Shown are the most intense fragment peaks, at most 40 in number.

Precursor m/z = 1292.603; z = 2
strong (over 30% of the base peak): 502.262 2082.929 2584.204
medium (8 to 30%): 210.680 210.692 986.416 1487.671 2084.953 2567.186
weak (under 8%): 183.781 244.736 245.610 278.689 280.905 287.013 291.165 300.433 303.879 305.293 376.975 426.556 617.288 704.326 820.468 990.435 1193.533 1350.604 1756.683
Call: VVWNNADNAIHTATSGTGASDPNSGK, 0.90
Modified residues: none
Bond coverage: 8 of 25
Taxon: Nitrososphaera viennensis
Residues the ladder does not order: W3-I10, T12-S15, G16-A19, P22-N23, S24-K26
Peak identities: 291.165 is y3, 502.262 is y5, 617.288 is y6, 704.326 is y7, 990.435 is y11, 1193.533 is y24++, 1350.604 is y15, 1487.671 is y16, 2082.929 is b21, 2584.204 is precursor

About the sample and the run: The analysed material came from Nitrososphaera viennensis EN76. Conditions of this sample: strain: EN76; material: membrane fraction; medium: freshwater medium with ammonium chloride and pyruvate; setting: continuous bioreactor culture; extract: n-dodecyl-beta-D-maltoside solubilised membrane proteins, gel bands. Digestion was done with trypsin. The mass spectrometer used for acquisition was Q Exactive HF. Charge deconvolution was applied to those fragments whose charge was readable.